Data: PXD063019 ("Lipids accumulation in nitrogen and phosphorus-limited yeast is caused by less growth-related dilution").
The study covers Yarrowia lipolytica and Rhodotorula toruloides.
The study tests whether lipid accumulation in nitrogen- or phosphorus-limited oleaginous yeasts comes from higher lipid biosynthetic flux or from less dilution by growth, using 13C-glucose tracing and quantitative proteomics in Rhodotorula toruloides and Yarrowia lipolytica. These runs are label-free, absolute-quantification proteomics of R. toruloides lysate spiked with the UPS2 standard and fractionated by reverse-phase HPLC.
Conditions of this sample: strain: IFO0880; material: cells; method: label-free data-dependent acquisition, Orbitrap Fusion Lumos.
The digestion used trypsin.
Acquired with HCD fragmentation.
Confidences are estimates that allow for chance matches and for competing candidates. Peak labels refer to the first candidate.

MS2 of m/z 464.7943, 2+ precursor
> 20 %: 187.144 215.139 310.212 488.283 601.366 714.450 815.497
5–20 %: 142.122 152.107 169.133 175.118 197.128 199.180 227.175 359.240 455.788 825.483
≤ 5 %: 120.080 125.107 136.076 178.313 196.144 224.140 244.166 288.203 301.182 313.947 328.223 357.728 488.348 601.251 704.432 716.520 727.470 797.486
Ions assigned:
  175.12 y1 +R
  288.20 y2 +L
  359.24 y3 +A
  488.28 y4 +E
  601.37 y5 +L
  714.45 y6 +I
  357.73 y6^2
  815.50 y7 +T
  215.14 b2 +LT
  328.22 b3 +I
  797.49 y7-H2O
  197.13 b2-H2O
  310.21 b3-H2O
  187.14 a2
  455.79 parent-H2O^2
  199.18 internal IL-CO
  227.18 internal IL
Shortlist:
- LTILEALR (confidence 99%)
Theoretical neutral mass: 927.5753 Da
Precursor error: -1.4 ppm
Explained intensity: 87%
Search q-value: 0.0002
Residues whose order the peaks leave open: none